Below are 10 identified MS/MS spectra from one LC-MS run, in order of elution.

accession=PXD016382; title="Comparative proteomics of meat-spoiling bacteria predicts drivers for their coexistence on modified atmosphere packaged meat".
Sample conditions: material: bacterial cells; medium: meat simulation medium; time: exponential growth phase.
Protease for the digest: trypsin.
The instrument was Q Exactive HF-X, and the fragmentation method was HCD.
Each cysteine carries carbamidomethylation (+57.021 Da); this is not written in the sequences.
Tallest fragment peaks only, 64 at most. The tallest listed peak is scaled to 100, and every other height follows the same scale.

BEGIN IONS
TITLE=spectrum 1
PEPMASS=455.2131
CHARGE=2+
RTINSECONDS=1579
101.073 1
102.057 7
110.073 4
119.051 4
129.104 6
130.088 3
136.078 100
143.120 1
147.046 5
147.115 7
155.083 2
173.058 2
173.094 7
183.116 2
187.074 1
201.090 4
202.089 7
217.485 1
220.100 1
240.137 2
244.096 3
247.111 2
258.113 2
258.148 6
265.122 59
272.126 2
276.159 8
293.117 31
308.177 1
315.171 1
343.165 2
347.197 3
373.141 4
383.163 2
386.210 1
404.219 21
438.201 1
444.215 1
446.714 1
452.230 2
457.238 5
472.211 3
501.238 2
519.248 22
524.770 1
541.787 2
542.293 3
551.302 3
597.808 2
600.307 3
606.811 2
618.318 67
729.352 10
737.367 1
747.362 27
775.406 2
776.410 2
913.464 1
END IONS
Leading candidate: DGGEVNYR
Assignment confidence: 85%
Calculated monoisotopic mass: 908.3988 Da; Mass error: +14.1 ppm; Bonds covered: 3 of 7; Residues the ladder does not order: D1-G2, G3-E4, N6-R8
Explained peaks: 136.08: imm. Y, 173.06: b2, 452.23: y3, 551.30: y4, 737.37: y6

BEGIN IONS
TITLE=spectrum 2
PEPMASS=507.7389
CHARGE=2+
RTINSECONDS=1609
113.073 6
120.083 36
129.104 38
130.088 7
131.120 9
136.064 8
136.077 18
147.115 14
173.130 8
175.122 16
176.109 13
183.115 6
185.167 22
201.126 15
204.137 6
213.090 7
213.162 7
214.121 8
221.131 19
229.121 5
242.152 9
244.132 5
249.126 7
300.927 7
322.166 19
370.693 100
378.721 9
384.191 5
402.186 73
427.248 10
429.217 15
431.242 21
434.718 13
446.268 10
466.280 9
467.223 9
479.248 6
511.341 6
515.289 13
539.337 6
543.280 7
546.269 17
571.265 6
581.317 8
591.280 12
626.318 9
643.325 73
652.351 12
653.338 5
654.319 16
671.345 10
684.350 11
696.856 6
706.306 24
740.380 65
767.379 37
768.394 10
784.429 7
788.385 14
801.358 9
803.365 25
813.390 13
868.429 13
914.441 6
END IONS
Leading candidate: VNM[Oxidation]FSSADK
Assignment confidence: 90%
Calculated monoisotopic mass: 1013.4488 Da; Mass error: +14.2 ppm; Bonds covered: 3 of 8; Organism: Carnobacterium maltaromaticum; Residues the ladder does not order: V1-N2, F4-D8
Explained peaks: 120.08: imm. F, 130.09: y1-NH3, 147.12: y1, 214.12: b2, 244.13: y2-H2O, 654.32: y6, 801.36: y7

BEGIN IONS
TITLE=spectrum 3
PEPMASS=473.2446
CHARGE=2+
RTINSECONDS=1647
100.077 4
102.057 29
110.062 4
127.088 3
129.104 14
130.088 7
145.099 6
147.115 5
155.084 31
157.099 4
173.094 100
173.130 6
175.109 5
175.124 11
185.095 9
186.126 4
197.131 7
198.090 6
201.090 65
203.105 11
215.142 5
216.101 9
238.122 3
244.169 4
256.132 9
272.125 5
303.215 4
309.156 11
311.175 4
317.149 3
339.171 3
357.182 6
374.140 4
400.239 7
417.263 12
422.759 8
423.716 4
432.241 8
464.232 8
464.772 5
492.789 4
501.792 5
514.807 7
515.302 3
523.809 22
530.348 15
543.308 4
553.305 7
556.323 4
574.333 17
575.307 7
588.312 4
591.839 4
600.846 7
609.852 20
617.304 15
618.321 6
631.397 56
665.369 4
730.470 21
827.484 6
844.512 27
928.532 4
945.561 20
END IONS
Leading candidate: QSIPEM[Oxidation]PK
Assignment confidence: 90%
Calculated monoisotopic mass: 944.4637 Da; Mass error: +11.5 ppm; Bonds covered: 4 of 7; Organism: Carnobacterium maltaromaticum; Residues the ladder does not order: Q1-S2, P4-M6
Explained peaks: 102.06: imm. E, 129.10: y1-H2O, 130.09: y1-NH3, 147.12: y1, 198.09: b2-H2O, 216.10: b2, 244.17: y2, 309.16: y5(2+), 311.18: b3-H2O, 357.18: y6-NH3(2+), 553.31: y5-CH4SO, 617.30: y5

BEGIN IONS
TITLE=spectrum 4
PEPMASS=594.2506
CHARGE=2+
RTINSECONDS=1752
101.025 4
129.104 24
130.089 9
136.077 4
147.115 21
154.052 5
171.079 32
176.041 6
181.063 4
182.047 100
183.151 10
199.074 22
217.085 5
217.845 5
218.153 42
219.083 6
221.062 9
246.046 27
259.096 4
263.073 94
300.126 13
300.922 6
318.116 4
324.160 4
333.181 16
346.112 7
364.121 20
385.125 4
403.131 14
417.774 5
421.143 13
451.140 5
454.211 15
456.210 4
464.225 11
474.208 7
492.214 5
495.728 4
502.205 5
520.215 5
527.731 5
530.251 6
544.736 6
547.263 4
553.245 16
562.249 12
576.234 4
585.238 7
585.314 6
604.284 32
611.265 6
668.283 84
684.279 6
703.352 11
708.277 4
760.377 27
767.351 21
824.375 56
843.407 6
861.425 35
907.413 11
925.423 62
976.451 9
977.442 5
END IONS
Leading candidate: DM[Oxidation]TGVGM[Oxidation]MDAK
Assignment confidence: 85%
Runners-up: DM[Oxidation]TGVGMM[Oxidation]DAK 15%
Calculated monoisotopic mass: 1186.4668 Da; Mass error: +16.7 ppm; Bonds covered: 9 of 10; Residues the ladder does not order: D1-M2
Explained peaks (top candidate): 129.10: y1-H2O, 130.09: y1-NH3, 147.12: y1, 199.07: b2-CH4SO, 218.15: y2, 263.07: b2, 318.12: int(MDA), 333.18: y3, 346.11: b3-H2O, 364.12: b3, 403.13: b4-H2O, 421.14: b4, 451.14: int(GM[Oxidation]MD), 454.21: y9-H2O(2+), 464.23: y4, 502.21: b5-H2O, 520.22: b5, 527.73: y10-H2O(2+), 547.26: y5-CH4SO, 562.25: precursor-CH4SO(2+), 585.24: precursor-H2O(2+), 604.28: y6-CH4SO, 611.27: y5, 668.28: y6, 703.35: y7-CH4SO, 760.38: y8-CH4SO, 767.35: y7, 824.38: y8, 861.43: y9-CH4SO, 907.41: y9-H2O, 925.42: y9

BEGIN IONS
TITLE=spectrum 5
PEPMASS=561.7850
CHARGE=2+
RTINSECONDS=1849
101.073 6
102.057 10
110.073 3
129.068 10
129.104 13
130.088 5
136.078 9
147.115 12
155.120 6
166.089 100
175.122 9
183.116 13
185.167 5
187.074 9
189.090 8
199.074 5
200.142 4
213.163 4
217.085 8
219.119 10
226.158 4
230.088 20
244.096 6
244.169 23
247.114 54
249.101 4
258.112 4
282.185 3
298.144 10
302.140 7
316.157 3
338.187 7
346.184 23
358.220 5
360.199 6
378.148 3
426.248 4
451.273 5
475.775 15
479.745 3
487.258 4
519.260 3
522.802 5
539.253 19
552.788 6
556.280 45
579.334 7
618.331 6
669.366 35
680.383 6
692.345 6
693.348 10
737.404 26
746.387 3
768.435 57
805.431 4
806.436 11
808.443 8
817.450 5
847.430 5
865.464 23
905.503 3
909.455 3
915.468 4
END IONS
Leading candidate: AGEGAGTQIYR
Assignment confidence: 90%
Calculated monoisotopic mass: 1121.5465 Da; Mass error: +7.9 ppm; Bonds covered: 9 of 10; Organism: Carnobacterium maltaromaticum; Residues the ladder does not order: A1-G2
Explained peaks: 101.07: a2, 102.06: imm. E, 129.07: b2, 136.08: imm. Y, 175.12: y1, 258.11: b3, 338.19: y2, 360.20: y6-H2O(2+), 451.27: y3, 552.79: precursor-H2O(2+), 579.33: y4, 680.38: y5, 737.40: y6, 808.44: y7, 865.46: y8

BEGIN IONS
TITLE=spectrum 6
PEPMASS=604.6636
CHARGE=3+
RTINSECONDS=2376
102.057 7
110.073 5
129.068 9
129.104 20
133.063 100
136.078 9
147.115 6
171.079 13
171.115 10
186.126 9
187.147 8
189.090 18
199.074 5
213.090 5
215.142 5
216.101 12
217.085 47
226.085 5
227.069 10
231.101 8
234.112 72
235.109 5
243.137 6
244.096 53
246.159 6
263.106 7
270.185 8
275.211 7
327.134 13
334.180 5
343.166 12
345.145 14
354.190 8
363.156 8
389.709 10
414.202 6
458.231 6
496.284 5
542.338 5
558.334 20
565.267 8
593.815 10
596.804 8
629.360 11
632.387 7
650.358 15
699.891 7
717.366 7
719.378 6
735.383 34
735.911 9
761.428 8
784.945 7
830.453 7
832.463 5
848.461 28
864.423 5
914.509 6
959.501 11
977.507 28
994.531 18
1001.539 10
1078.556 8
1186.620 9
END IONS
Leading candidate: DQVAVIGQSGDLAPADKK
Assignment confidence: 99%
Calculated monoisotopic mass: 1810.9425 Da; Mass error: +14.6 ppm; Bonds covered: 10 of 17; Organism: Carnobacterium maltaromaticum; Residues the ladder does not order: D1-Q2, G7-Q8, G10-A13, P14-D16
Explained peaks: 129.10: y1-H2O, 147.12: y1, 216.10: a2, 226.09: b2-H2O, 227.07: b2-NH3, 244.10: b2, 270.19: int(VAV), 275.21: y2, 343.17: b3, 414.20: b4, 558.33: y5, 593.82: y12(2+), 650.36: y13(2+), 699.89: y14(2+), 784.95: y16(2+), 914.51: y9, 1001.54: y10, 1186.62: y12

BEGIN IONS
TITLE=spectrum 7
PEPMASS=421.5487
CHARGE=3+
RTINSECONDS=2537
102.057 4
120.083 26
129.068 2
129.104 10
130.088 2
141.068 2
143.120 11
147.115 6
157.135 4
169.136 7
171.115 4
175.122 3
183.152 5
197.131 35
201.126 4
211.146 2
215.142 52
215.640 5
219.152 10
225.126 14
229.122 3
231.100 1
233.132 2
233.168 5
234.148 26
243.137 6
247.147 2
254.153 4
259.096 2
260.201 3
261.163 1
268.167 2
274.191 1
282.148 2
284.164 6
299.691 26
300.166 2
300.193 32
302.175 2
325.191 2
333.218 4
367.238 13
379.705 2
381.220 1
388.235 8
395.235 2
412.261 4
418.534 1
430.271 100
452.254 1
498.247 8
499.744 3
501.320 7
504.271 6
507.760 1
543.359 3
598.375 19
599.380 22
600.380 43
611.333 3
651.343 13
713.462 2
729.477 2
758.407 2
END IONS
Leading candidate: FVEEFIGHER
Assignment confidence: 90%
Calculated monoisotopic mass: 1261.6091 Da; Mass error: +12.0 ppm; Bonds covered: 5 of 9; Organism: Carnobacterium maltaromaticum; Residues the ladder does not order: F1-V2, G7-E9
Explained peaks: 102.06: imm. E, 120.08: imm. F, 175.12: y1, 219.15: a2, 247.15: b2, 379.71: y6(2+), 498.25: y4, 499.74: y8-H2O(2+), 611.33: y5, 758.41: y6
Probable co-eluting peptide: ELGLPVSK, charge 2, m/z 421.76; its peaks: 147.12: y1, 234.15: y2, 243.14: b2, 333.22: y3, 430.27: y4, 543.36: y5, 600.38: y6, 713.46: y7

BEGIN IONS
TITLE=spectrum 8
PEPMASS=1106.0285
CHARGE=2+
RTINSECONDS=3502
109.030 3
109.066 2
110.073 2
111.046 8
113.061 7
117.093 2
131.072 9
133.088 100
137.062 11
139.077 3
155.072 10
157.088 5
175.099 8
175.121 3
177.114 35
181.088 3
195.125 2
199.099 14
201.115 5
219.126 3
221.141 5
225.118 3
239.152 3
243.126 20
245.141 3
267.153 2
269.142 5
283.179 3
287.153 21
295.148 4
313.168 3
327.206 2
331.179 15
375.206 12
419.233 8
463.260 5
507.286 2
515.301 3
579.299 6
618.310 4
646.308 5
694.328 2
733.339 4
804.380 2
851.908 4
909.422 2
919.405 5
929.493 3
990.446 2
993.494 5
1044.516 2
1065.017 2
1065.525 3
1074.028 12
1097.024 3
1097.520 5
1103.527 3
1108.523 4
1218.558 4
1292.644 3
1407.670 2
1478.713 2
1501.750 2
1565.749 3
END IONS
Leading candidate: FFVDHSADAIDWLDSM[Oxidation]GIR
Assignment confidence: 99%
Calculated monoisotopic mass: 2210.0103 Da; Mass error: +14.6 ppm; Bonds covered: 13 of 18; Organism: Carnobacterium maltaromaticum; Residues the ladder does not order: W12-L13, S15-I18
Explained peaks: 110.07: imm. H, 175.12: y1, 267.15: a2, 295.15: b2, 515.30: y5-CH4SO, 579.30: y5, 618.31: a5, 646.31: b5, 694.33: y6, 733.34: b6, 804.38: b7, 851.91: y15(2+), 909.42: y16(2+), 919.41: b8, 929.49: y8-CH4SO, 990.45: b9, 993.49: y8, 1074.03: precursor-CH4SO(2+), 1097.02: precursor-H2O(2+), 1097.52: precursor-NH3(2+), 1103.53: b10, 1108.52: y9, 1218.56: b11, 1292.64: y11, 1407.67: y12, 1478.71: y13, 1501.75: y14-CH4SO, 1565.75: y14

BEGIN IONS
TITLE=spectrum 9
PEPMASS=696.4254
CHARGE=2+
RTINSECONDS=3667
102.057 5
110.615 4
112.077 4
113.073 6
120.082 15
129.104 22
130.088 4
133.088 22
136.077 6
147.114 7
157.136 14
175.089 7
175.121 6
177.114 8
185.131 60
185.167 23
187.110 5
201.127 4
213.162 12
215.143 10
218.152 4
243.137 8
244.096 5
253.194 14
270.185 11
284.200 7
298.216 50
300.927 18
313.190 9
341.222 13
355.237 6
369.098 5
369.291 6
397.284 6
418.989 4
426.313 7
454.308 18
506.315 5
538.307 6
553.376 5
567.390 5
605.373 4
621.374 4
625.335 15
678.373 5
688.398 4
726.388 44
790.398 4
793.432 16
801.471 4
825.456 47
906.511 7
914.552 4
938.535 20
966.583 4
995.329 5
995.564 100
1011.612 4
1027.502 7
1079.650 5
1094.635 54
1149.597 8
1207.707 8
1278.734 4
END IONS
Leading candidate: IAIVGLVTSYVTR
Assignment confidence: 99%
Calculated monoisotopic mass: 1390.8184 Da; Mass error: +12.8 ppm; Bonds covered: 9 of 12; Organism: Carnobacterium maltaromaticum; Residues the ladder does not order: I1-A2, Y10-T12
Explained peaks: 136.08: imm. Y, 157.14: a2, 175.12: y1, 185.13: b2, 185.17: int(IV-CO), 201.13: int(VT), 213.16: int(IV), 270.19: int(IVG), 284.20: int(AIV), 298.22: b3, 341.22: int(AIVG), 369.29: a4, 397.28: b4, 426.31: a5, 454.31: b5, 538.31: y4, 567.39: b6, 625.34: y5, 726.39: y6, 825.46: y7, 938.54: y8, 995.56: y9, 1094.64: y10, 1207.71: y11

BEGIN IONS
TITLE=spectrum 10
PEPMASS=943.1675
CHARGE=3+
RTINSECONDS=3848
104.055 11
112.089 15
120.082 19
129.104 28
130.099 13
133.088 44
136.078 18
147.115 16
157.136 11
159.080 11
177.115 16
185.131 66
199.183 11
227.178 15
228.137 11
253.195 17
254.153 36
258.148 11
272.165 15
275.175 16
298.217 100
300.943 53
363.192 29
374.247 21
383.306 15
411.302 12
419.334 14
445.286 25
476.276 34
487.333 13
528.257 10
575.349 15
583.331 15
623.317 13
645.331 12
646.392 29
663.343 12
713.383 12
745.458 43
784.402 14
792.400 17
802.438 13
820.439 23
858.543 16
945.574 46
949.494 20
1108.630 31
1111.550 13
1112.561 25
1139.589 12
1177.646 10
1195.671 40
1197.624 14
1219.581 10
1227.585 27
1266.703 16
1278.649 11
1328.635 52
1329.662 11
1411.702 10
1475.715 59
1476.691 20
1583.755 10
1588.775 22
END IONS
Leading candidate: GTIYDIDGKPIAMDAASYSLVAVLTDK
Assignment confidence: 99%
Calculated monoisotopic mass: 2826.4361 Da; Mass error: +15.7 ppm; Bonds covered: 16 of 26; Organism: Carnobacterium maltaromaticum; Residues the ladder does not order: G1-T2, Y4-D5, D7-A12, M13-A15, T25-D26
Explained peaks: 104.06: imm. M, 129.10: y1-H2O, 136.08: imm. Y, 147.12: y1, 159.08: b2, 254.15: b3-H2O, 272.17: b3, 363.19: y3, 476.28: y4, 528.26: int(PIAMD), 575.35: y5, 645.33: b6-H2O, 646.39: y6, 663.34: b6, 745.46: y7, 792.40: y15(2+), 858.54: y8, 945.57: y9, 1108.63: y10, 1139.59: y22(2+), 1177.65: y11-H2O, 1195.67: y11, 1266.70: y12, 1278.65: y24(2+)